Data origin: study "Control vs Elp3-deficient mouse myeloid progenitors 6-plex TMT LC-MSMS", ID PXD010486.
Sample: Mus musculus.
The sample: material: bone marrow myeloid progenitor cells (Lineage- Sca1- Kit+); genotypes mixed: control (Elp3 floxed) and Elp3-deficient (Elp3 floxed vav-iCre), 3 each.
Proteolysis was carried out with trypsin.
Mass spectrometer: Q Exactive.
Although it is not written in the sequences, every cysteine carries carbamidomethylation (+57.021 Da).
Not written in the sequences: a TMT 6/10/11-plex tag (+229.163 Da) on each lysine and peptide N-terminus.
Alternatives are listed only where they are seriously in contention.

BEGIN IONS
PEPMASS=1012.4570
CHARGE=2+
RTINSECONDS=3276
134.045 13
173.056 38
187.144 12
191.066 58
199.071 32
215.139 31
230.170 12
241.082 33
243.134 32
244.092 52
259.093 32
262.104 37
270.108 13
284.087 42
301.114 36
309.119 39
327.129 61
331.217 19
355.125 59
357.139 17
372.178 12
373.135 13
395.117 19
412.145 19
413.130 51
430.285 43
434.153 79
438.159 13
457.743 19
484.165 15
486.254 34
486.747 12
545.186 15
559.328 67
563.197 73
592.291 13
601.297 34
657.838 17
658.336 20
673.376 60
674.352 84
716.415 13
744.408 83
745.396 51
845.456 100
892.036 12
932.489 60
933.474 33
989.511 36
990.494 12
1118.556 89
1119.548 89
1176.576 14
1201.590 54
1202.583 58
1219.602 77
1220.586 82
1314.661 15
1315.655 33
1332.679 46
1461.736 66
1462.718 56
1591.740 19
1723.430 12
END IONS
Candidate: TVENATSGETLEEN(+0.98)GAGD
Assignment confidence: very likely, 95%
Not ruled out: none found
PTMs: deamidation on N14; Error: -3.7 ppm; Intensity explained: 60%; Species: Mus musculus; Observed mass: 2022.899 Da
Labelled peaks: 134.045 (y1), 173.056 (y2-H2O), 187.144 (TL-CO internal), 191.066 (y2), 215.139 (TL internal), 230.170 (whole tag), 241.082 (EE-H2O internal), 243.134 (LE internal), 244.092 (y3-H2O), 259.093 (EE internal), 262.104 (y3), 301.114 (y4-H2O), 331.217 (b1), 372.178 (LEE internal), 373.135 (EN(+0.98)GA internal), 430.285 (b2), 434.153 (y5), 545.186 (y6-H2O), 559.328 (b3), 563.197 (y6), 673.376 (b4), 716.415 (a5), 744.408 (b5), 845.456 (b6), 932.489 (b7), 989.511 (b8), 1118.556 (b9), 1201.590 (b10-H2O), 1202.583 (b10-NH3), 1219.602 (b10), 1314.661 (b11-H2O), 1315.655 (b11-NH3), 1332.679 (b11), 1461.736 (b12)